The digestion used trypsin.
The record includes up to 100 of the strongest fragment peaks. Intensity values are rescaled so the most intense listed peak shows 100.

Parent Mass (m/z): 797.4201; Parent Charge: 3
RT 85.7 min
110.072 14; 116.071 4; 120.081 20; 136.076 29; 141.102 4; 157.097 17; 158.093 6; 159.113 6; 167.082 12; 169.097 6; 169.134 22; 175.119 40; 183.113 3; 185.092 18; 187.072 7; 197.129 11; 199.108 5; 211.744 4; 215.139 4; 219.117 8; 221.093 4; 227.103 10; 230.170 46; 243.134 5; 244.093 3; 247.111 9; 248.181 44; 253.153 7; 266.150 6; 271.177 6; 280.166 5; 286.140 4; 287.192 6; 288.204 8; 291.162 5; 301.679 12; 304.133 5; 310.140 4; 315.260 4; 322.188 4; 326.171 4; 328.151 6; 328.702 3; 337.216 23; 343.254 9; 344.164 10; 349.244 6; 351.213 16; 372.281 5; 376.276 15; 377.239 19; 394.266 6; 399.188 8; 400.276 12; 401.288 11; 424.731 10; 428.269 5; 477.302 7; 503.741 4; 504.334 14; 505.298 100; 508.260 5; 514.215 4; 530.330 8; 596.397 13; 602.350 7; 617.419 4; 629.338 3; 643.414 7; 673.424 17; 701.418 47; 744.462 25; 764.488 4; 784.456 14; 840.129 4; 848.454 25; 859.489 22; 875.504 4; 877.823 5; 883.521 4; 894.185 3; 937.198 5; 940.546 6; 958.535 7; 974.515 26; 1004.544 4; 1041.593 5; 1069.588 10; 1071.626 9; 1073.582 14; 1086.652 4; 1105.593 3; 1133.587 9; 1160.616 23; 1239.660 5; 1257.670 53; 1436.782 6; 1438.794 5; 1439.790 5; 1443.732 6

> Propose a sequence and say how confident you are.
[TMT6plex]-FQPVM[Oxidation]VGEPSVDDTIEILR (prob. 0.99)

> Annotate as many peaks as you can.
y1 = 175.119; y2 = 288.204; y3 = 401.288; y4 = 530.330; y5 = 643.414; y6 = 744.462; y7 = 859.489; y8 = 974.515; y9 = 1073.582; y10 = 1160.616; y11 = 1257.670; y11++ = 629.338; y13 = 1443.732; b1 = 377.239; b2 = 505.298; b3 = 602.350; b4 = 701.418; b5 = 848.454; b7 = 1004.544; b8 = 1133.587; y1-NH3 = 158.093; y2-NH3 = 271.177; y11-H2O = 1239.660; b5-CH4SO = 784.456; b6-CH4SO = 883.521; b7-CH4SO = 940.546; b8-CH4SO = 1069.588; a1 = 349.244; a2 = 477.302; a4 = 673.424; a8 = 1105.593; internal-VG = 157.097; internal-PS-H2O = 167.082; internal-PV-CO = 169.134; internal-PS = 185.092; internal-GE = 187.072; internal-PV = 197.129; internal-EP-CO = 199.108; internal-TI = 215.139; internal-VM[Oxidation]-CO = 219.117; internal-EP = 227.103; internal-IE = 243.134; internal-VM[Oxidation] = 247.111; internal-VGE = 286.140; internal-M[Oxidation]VG = 304.133; internal-PVM[Oxidation] = 344.164; internal-PSVD = 399.188; internal-PSVDD = 514.215; immonium F = 120.081; whole tag = 230.170

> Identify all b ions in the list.
b1, b2, b3, b4, b5, b7 and b8.

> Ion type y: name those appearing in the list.
y1, y2, y3, y4, y5, y6, y7, y8, y9, y10, y11 and y13.

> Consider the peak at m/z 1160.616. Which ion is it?
m/z 1160.616 represents y10, namely the last 10 residues (SVDDTIEILR), charge 1+.

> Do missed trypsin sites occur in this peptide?
None present.